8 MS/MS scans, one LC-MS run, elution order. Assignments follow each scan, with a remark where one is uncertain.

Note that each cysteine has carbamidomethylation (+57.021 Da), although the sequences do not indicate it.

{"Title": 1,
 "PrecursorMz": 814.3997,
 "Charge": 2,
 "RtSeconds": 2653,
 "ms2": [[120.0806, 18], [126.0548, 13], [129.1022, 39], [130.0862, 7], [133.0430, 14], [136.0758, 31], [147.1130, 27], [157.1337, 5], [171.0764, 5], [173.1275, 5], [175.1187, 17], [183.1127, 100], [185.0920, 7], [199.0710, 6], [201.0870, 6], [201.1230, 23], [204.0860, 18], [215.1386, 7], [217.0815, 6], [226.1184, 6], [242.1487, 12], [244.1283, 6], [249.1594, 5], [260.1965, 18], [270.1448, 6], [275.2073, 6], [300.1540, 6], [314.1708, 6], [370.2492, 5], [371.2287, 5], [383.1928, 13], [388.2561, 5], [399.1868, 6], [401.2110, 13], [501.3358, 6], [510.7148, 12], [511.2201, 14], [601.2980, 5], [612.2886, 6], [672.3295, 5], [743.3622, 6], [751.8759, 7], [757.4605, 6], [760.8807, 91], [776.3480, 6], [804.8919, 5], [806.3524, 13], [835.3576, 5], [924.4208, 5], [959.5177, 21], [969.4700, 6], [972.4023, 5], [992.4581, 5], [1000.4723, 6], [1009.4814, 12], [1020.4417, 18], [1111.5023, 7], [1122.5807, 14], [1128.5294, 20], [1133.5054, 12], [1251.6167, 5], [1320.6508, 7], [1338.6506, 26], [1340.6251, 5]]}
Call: ADLTVQQEAAAEPER 0.90
Taxon: Giardia intestinalis
Observed mass: 1626.785 Da
Fragment annotation: y10 at 1128.5294, y1 at 175.1187, b4 at 401.2110, b4-H2O at 383.1928, b10-H2O at 1009.4814, y10-NH3 at 1111.5023, y7 at 743.3622, y9 at 1000.4723, b3 at 300.1540, y5 at 601.2980, y6 at 672.3295

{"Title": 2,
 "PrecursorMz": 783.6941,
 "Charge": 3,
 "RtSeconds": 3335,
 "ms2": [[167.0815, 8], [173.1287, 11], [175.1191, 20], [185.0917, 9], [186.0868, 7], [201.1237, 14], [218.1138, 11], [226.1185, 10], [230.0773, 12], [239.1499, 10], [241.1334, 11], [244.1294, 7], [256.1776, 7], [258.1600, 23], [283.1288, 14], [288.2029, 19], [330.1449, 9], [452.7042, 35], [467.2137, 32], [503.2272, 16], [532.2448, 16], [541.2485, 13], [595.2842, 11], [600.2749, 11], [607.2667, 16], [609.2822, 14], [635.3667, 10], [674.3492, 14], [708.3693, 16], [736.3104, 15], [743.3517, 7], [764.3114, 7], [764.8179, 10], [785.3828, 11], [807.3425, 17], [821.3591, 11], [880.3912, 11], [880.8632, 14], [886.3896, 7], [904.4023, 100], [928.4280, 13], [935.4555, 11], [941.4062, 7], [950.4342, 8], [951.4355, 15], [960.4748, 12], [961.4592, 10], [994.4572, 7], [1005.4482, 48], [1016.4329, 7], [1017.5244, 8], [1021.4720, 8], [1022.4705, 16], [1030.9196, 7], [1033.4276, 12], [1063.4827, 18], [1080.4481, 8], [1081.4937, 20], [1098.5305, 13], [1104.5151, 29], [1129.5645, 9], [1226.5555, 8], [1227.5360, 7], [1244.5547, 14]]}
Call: ASGHELLGDNSYVTPAESETDR via the M+1 peak 0.99
Taxon: Giardia intestinalis
Observed mass: 2348.060 Da (M+1 peak)
Fragment annotation: y8 at 904.4023, y9 at 1005.4482, y8^2 at 452.7042, y10 at 1104.5151, y1 at 175.1191, b11 at 1081.4937, b11-H2O at 1063.4827, y7 at 807.3425, y5 at 607.2667, b11-H2O^2 at 532.2448, b7 at 708.3693, y9^2 at 503.2272, y6 at 736.3104, b12 at 1244.5547, int(VT) at 201.1237, b11^2 at 541.2485, int(DN) at 230.0773, b6 at 595.2842, int(VT-CO) at 173.1287, b12-NH3 at 1227.5360, y8-H2O at 886.3896, b10 at 994.4572

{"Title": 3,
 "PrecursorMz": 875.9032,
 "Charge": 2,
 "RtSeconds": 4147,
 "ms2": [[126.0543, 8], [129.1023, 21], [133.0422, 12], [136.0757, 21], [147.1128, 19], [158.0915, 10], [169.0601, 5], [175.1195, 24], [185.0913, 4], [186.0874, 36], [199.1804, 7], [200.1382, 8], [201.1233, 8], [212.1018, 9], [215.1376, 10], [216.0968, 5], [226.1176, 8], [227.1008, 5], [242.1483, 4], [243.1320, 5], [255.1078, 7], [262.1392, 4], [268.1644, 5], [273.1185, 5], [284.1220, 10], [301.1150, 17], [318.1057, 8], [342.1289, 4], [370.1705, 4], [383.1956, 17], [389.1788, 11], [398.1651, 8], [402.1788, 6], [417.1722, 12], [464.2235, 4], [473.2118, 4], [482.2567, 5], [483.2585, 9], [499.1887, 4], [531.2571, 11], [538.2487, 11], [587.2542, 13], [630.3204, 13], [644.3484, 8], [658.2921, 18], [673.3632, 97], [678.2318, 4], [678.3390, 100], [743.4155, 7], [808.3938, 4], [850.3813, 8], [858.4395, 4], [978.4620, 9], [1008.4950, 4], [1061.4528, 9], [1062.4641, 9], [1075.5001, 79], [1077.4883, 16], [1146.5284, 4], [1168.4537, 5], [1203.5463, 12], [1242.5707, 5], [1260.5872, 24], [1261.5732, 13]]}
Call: ASAGGFGGAPGAGDPGAFMR 0.90
Taxon: Giardia intestinalis
Observed mass: 1749.792 Da
Fragment annotation: y6 at 678.3390, y11 at 1075.5001, int(AGG) at 186.0874, y14 at 1260.5872, y1 at 175.1195, b9-H2O at 658.2921, int(GAGD) at 301.1150, b8-H2O at 587.2542, y13 at 1203.5463, y11^2 at 538.2487, y1-NH3 at 158.0915, b3-H2O at 212.1018, y10 at 978.4620, y8 at 850.3813, int(GAP) at 226.1176, int(PGAGD) at 398.1651, int(SAG) at 216.0968, y14-H2O at 1242.5707, int(SAGG) at 273.1185, y12 at 1146.5284, b6-H2O at 473.2118

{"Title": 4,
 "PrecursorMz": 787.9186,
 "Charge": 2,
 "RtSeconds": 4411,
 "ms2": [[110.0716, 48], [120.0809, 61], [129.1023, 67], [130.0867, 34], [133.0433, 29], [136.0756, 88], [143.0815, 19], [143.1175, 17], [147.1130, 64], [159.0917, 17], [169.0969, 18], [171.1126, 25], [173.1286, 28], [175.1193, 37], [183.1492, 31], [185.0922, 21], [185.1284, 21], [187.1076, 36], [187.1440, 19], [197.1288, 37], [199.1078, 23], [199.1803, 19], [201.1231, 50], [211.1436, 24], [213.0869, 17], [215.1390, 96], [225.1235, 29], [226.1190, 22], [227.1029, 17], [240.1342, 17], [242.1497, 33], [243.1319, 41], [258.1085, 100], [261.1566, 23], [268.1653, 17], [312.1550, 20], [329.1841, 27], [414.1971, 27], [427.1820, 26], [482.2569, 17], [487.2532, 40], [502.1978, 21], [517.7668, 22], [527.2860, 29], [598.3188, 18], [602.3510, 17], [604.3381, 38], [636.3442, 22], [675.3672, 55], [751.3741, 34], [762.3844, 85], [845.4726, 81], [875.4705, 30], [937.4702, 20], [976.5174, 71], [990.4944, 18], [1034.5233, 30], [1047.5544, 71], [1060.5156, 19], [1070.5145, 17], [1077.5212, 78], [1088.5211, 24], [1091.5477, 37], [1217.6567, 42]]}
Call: AADVGLAMGIAGTEVAK via the M+1 peak 0.99
Taxon: Giardia intestinalis
Observed mass: 1573.823 Da (M+1 peak)
Fragment annotation: b3 at 258.1085, y9 at 845.4726, y10 at 976.5174, y11 at 1047.5544, y1-H2O at 129.1023, y1 at 147.1130, y7 at 675.3672, y2-NH3 at 201.1231, y13 at 1217.6567, y1-NH3 at 130.0867, int(GLA) at 242.1497, b6 at 527.2860, b5 at 414.1971, b2 at 143.0815, b7 at 598.3188

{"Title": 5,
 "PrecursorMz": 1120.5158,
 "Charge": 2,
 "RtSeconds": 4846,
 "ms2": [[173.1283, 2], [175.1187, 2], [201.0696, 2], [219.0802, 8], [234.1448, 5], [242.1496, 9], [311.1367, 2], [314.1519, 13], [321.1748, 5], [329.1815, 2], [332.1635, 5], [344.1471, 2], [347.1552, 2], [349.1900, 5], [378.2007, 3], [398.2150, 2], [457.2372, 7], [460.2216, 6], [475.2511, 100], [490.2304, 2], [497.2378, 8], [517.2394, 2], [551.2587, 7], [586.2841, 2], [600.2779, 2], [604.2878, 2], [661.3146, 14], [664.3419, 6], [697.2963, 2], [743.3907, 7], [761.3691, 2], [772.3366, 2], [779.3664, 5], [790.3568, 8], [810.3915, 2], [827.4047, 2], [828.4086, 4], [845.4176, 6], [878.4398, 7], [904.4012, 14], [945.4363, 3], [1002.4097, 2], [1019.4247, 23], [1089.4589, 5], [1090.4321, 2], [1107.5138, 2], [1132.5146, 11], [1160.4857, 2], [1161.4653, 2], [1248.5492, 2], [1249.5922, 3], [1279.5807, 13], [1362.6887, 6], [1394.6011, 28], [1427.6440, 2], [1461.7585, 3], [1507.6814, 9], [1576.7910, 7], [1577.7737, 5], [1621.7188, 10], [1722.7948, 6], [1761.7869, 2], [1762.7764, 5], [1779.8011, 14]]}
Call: MSLQGTNIDFIDNEGEPGSSK via the M+1 peak 0.99
Taxon: Giardia intestinalis
Observed mass: 2239.017 Da (M+1 peak)
Fragment annotation: y5 at 475.2511, y13 at 1394.6011, y10 at 1019.4247, y17 at 1779.8011, y9 at 904.4012, y7 at 661.3146, y12 at 1279.5807, b3-H2O at 314.1519, y11 at 1132.5146, y15 at 1621.7188, int(LQ) at 242.1496, y14 at 1507.6814, y8 at 790.3568, b2 at 219.0802, y5-H2O at 457.2372, b8 at 845.4176, b4 at 460.2216, y16 at 1722.7948, y2 at 234.1448, y17-NH3 at 1762.7764, y3 at 321.1748, b3 at 332.1635, b8-H2O isotope at 828.4086, y18-H2O^2 at 945.4363, y4 at 378.2007, y10-NH3 at 1002.4097, y17-H2O at 1761.7869, y6 at 604.2878, int(SLQ) at 329.1815, b8-H2O at 827.4047, b2-H2O at 201.0696, b6-H2O at 600.2779, b10 at 1107.5138, b5 at 517.2394, int(NIDF) at 490.2304, y6-H2O at 586.2841

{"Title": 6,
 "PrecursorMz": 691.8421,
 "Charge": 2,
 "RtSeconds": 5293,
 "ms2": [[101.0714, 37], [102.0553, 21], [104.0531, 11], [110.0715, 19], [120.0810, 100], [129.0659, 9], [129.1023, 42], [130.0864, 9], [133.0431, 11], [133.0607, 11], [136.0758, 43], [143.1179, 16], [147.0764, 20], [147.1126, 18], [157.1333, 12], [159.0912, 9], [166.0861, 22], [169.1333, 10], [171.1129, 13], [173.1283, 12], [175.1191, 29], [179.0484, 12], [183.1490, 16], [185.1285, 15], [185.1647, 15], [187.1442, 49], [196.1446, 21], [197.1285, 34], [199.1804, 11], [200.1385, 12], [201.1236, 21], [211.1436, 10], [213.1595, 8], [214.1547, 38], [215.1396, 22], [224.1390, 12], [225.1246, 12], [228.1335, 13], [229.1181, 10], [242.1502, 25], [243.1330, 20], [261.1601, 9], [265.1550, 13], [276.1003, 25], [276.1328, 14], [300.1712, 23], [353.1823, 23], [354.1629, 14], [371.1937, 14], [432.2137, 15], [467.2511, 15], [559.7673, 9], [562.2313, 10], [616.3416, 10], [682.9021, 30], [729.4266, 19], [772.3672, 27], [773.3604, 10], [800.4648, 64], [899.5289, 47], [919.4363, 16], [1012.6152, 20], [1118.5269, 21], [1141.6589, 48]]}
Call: KDGCTPLFQAVF 0.80
Observed mass: 1381.670 Da
Fragment annotation: Imm-F at 120.0810, Imm-Q at 101.0714, b7 at 772.3672, y1 at 166.0861, b10 at 1118.5269, b8 at 919.4363, y2 at 265.1550, Imm-C(cam) at 133.0431, b5 at 562.2313, b10^2 at 559.7673

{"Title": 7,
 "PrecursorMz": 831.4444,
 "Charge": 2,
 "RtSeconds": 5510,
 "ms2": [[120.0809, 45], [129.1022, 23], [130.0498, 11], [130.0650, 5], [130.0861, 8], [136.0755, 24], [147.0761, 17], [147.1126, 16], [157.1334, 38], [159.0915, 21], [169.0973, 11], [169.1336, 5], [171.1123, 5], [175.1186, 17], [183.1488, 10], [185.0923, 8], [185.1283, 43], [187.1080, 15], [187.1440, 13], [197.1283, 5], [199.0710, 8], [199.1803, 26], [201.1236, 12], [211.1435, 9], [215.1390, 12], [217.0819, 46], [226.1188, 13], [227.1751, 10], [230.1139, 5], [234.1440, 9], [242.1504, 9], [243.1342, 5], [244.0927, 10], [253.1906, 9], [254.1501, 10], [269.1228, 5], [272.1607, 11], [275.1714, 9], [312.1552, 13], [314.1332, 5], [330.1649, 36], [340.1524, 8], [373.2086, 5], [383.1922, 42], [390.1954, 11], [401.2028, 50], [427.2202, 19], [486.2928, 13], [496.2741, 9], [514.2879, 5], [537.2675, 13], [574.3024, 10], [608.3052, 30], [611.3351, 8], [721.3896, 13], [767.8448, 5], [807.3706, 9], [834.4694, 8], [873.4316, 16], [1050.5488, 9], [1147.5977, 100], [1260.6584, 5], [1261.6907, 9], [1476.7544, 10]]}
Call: AISELPSELIAFDQK via the M+1 peak 0.99
Taxon: Giardia intestinalis
Observed mass: 1660.874 Da (M+1 peak)
Fragment annotation: y10 at 1147.5977, b4 at 401.2028, int(SE) at 217.0819, Imm-F at 120.0809, b2 at 185.1283, b4-H2O at 383.1922, a2 at 157.1334, int(ISE) at 330.1649, y5 at 608.3052, int(LI-CO) at 199.1803, y1-H2O at 129.1022, int(SELP) at 427.2202, y1 at 147.1126, y4 at 537.2675, a5 at 486.2928, int(ISE-H2O) at 312.1552, y6 at 721.3896, int(EL-CO) at 215.1390, int(IS) at 201.1236, b3 at 272.1607, y3 at 390.1954, int(LP-CO) at 183.1488, y10^2 at 574.3024, int(LI) at 227.1751, y13 at 1476.7544, b3-H2O at 254.1501, int(DQ) at 244.0927, b5-H2O at 496.2741, int(LP) at 211.1435, y9 at 1050.5488, y2 at 275.1714, int(PS) at 185.0923, b6 at 611.3351, int(SE-H2O) at 199.0710, y1-NH3 at 130.0861, y7 at 834.4694, int(PSE) at 314.1332, b5 at 514.2879, a4 at 373.2086, int(EL) at 243.1342

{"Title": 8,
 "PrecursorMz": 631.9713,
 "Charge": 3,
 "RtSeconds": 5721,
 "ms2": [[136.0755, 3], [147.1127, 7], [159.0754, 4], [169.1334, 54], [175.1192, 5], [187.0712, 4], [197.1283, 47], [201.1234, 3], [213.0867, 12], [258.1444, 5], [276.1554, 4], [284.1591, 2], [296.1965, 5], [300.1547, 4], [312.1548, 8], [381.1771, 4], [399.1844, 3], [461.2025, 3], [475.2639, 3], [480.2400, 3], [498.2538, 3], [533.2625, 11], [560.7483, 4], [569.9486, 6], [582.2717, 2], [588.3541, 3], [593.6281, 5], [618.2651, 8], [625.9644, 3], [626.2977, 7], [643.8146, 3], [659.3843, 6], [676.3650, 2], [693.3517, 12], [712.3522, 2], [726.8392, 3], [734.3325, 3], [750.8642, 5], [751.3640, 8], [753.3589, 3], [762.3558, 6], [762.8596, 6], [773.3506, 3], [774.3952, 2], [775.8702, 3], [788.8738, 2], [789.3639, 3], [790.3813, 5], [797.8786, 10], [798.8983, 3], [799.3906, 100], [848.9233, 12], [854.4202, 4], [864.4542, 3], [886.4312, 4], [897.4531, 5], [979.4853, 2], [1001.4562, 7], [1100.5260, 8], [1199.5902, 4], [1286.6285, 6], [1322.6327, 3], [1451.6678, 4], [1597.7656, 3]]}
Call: DALAAQLAEAQDALQTAR, carrying a calcium ion in place of two protons (+37.947 Da) at an undetermined site 0.40
Observed mass: 1892.892 Da
Fragment annotation: y15^2 at 797.8786, precursor-NH3^3 at 626.2977, y16^3 at 569.9486, y14^2 isotope at 762.8596, y6 at 659.3843, y14^2 at 762.3558, y17^3 at 593.6281, y1 at 175.1192, a2 at 159.0754, b2 at 187.0712, y16^2 at 854.4202, b3 at 300.1547, precursor-H2O^3 at 625.9644, y4 at 475.2639, y13^2 at 726.8392, y5 at 588.3541, y15-NH3^2 at 789.3639, y14-H2O^2 at 753.3589, y15-H2O^2 at 788.8738

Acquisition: The sample is from Giardia lamblia ATCC 50803. Sample details: material: trophozoite cells; medium: TYI-S-33; strain: WB-C6; genotype: parental, metronidazole sensitive. The digesting enzyme was trypsin. Note that the data were acquired on Q Exactive Plus with HCD fragmentation.